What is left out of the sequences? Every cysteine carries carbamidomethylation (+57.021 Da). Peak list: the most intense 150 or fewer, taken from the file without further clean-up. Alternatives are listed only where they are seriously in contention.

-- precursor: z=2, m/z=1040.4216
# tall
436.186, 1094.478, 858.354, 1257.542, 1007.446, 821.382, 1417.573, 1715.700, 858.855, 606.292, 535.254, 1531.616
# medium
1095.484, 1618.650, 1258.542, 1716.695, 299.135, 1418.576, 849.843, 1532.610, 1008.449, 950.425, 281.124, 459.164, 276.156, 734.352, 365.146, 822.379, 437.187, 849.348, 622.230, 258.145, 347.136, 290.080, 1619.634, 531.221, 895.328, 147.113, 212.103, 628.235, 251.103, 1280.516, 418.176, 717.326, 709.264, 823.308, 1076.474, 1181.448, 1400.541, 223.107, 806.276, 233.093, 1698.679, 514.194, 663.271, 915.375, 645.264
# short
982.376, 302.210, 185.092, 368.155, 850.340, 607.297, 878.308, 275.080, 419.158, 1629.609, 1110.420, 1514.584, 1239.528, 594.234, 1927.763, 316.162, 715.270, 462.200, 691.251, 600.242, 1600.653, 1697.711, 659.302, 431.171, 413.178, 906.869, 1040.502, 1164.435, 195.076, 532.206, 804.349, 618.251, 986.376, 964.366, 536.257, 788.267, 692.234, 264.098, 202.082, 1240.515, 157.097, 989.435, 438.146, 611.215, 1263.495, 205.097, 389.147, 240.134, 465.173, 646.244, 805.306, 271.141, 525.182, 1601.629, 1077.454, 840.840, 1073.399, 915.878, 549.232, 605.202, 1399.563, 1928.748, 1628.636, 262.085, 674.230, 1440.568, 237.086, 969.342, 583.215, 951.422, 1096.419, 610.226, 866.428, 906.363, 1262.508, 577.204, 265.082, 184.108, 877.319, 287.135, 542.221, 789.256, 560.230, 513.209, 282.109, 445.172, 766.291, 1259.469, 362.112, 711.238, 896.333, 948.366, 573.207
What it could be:
#1 YSNPSNCYSGESQAVCEK (almost certain)
Modifications: only the fixed ones; Molecular formula: C84H126N24O34S2; Calculated mass: 2078.8310 Da; Intensity explained: 84%; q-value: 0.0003; Measured neutral mass: 2078.829 Da
Peak assignments:
y1+	147.113
int(PS-CO)	157.097
int(NP-CO)	184.108
int(PS)	185.092
int(SN)	202.082
int(NP)	212.103
a2+	223.107
b2-H2O+	233.093
b2+	251.103
y2-H2O+	258.145
int(CE-CO)	262.085
int(NC)	275.080
y2+	276.156
int(SNP-H2O)	281.124
int(SQA)	287.135
int(CE)	290.080
int(SNP)	299.135
b3-H2O+	347.136
int(SNC)	362.112
b3+	365.146
int(VCE)	389.147
int(NPSN)	413.178
y3-H2O+	418.176
y3-NH3+	419.158
y3+	436.186
y3+ 13C	437.187
int(NCY)	438.146
b4-NH3+	445.172
int(PSNC)	459.164
b4+	462.200
b5-H2O+	531.221
b5-NH3+	532.206
y4+	535.254
y4+ 13C	536.257
b5+	549.232
y5+	606.292
y5+ 13C	607.297
int(PSNCY)	622.230
b6-H2O+	645.264
b6-NH3+	646.244
b6+	663.271
int(PSNCYS)	709.264
y6-NH3+	717.326
y6+	734.352
y7-NH3+	804.349
b7-NH3+	806.276
y7+	821.382
y7+ 13C	822.379
b7+	823.308
y15-H2O++	849.348
y15-NH3++	849.843
y15-NH3++ 13C	850.340
y15++	858.354
y15++ 13C	858.855
y16-H2O++	906.363
y16-NH3++	906.869
y16++	915.375
y16++ 13C	915.878
y8+	950.425
y8+ 13C	951.422
b8-NH3+	969.342
b8+	986.376
y9-H2O+	989.435
y9+	1007.446
y9+ 13C	1008.449
b9+	1073.399
y10-H2O+	1076.474
y10-NH3+	1077.454
y10+	1094.478
y10+ 13C	1095.484
y11-H2O+	1239.528
y11-NH3+	1240.515
y11+	1257.542
y11+ 13C	1258.542
b11+	1259.469
y12-H2O+	1399.563
y12-NH3+	1400.541
y12+	1417.573
y12+ 13C	1418.576
y13-NH3+	1514.584
y13+	1531.616
y13+ 13C	1532.610
y14-NH3+	1601.629
y14+	1618.650
y15-NH3+	1698.679
y15+	1715.700
y15+ 13C	1716.695

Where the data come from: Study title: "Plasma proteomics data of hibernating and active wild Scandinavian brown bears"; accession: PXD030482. Organism(s): Ursus arctos arctos. Plasma proteomics of wild subadult Scandinavian brown bears sampled during hibernation (winter) and in the active state (summer). Paired winter and summer samples from the same bears allow identification of proteins linked to hibernation physiology. The sample: material: blood plasma (EDTA); extract: 50K MWCO filter permeate. Enzyme: trypsin. MS2 spectra: HCD, acquired on Q Exactive HF.